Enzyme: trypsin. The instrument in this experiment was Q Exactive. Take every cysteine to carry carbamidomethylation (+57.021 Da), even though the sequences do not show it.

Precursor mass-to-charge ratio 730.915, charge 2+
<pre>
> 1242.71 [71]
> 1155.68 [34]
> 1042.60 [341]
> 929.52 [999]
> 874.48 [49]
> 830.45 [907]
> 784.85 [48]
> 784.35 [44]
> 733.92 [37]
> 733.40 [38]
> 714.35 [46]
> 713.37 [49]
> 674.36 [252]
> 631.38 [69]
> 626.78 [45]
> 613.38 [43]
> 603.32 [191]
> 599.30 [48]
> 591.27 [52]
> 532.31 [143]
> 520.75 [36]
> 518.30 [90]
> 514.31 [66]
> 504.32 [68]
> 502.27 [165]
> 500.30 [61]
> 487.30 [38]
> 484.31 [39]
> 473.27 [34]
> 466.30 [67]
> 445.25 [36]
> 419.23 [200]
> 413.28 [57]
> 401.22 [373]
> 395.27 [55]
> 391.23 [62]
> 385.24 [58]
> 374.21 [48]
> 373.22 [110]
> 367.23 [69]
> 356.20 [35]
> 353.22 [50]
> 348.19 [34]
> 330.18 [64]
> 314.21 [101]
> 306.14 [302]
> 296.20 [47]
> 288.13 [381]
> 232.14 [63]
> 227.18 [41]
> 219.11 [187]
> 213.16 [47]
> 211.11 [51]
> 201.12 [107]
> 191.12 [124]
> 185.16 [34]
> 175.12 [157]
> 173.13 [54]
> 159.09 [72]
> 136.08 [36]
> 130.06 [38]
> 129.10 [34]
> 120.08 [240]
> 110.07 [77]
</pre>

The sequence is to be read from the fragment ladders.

From precursor m/z 730.915 and charge 2+, the neutral mass comes to 1459.815 Da.

y ladder from the C-terminus, baseline water + proton = 19.018:
y1 175.12: +156.10 = R
y2 232.14: +57.02 = G
y4 445.25: +213.11 = a gap consistent with G + R, or N + V
y5 502.27: +57.02 = G
y6 603.32: +101.05 = T
y7 674.36: +71.04 = A
y ion 830.45: +156.09 = a gap consistent with R, or G + V
y ion 929.52: +99.07 = V
y ion 1042.60: +113.08 = L/I
y ion 1155.68: +113.08 = L/I
y ion 1242.71: +87.03 = S
Intact peptide (MH+) less the final y ion: 218.11 = a gap consistent with A + F

b series, N-terminal end first, starting from the mass of a proton (1.007):
b2 219.11: +218.10 = a gap consistent with A + F
b3 306.14: +87.03 = S
b4 419.23: +113.09 = L/I
b5 532.31: +113.08 = L/I
b6 631.38: +99.07 = V

What the steps support is {218.10}SLLV{156.09}ATG{213.11}GR; they leave the rest open. L is written for L/I.

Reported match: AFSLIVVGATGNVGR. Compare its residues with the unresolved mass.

218.10 = AF (calculated 218.106)
156.09 = VG (calculated 156.090)
213.11 = NV (calculated 213.111)
The whole peptide comes to 1459.815 Da, against 1459.815 measured.

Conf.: 99%
Peak annotations:
120.08	imm. F
173.13	internal-SL-CO
175.12	y1+
185.16	internal-IV-CO
191.12	a2+
201.12	internal-SL
213.16	internal-IV
219.11	b2+
227.18	internal-LI
232.14	y2+
288.13	b3-H2O+
296.20	internal-SLI-H2O
306.14	b3+
314.21	internal-SLI
330.18	internal-FSL-H2O
348.19	internal-FSL
391.23	a4+
401.22	b4-H2O+
413.28	internal-SLIV
419.23	b4+
445.25	y4+
502.27	y5+
504.32	a5+
514.31	b5-H2O+
532.31	b5+
603.32	y6+
631.38	b6+
674.36	y7+
713.37	y8-H2O+
714.35	y8-NH3+
830.45	y9+
929.52	y10+
1042.60	y11+
1155.68	y12+
1242.71	y13+